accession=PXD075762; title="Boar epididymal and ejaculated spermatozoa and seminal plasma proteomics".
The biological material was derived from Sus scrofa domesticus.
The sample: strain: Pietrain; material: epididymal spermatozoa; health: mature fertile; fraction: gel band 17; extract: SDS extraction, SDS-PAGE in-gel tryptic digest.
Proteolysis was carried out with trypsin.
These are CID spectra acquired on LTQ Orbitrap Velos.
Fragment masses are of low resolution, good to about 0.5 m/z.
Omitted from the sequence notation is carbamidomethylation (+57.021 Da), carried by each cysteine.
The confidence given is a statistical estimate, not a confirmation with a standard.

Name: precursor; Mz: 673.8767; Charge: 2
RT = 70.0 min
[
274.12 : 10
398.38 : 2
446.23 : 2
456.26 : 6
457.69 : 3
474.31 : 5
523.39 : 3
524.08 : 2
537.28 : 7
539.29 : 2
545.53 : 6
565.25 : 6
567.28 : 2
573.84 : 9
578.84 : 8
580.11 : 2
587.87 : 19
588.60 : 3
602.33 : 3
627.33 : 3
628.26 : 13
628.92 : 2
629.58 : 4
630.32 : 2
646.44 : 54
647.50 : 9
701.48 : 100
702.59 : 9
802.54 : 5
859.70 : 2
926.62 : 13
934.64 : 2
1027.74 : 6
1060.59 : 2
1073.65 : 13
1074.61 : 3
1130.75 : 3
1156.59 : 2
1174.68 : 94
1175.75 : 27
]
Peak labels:
  274.12 y3+ +TPG
  646.44 y7+
  802.54 y9+ +GV
  398.38 b4+
  545.53 b5+ +F
  602.33 b6+ +G
  701.48 b7+ +V
  926.62 b10+ +PGA
  1073.65 b11+ +F
  1174.68 b12+ +T
  587.87 b12++
  474.31 y5-H2O+
  1156.59 b12-H2O+
  578.84 b12-H2O++
  647.50 y7+ 13C
  702.59 b7+ 13C
  1074.61 b11+ 13C
  1175.75 b12+ 13C
Proposed peptide: KGVLFGVPGAFTPG
Estimated confidence: very strong
Runners-up: none in contention
PTMs: none
Molecular formula: C65H99N15O16
Precursor mass error: -0.4 ppm
Cleavages seen: 7 of 13
Observed mass: 1345.739 Da
Peptide ends: one end was not made by the enzyme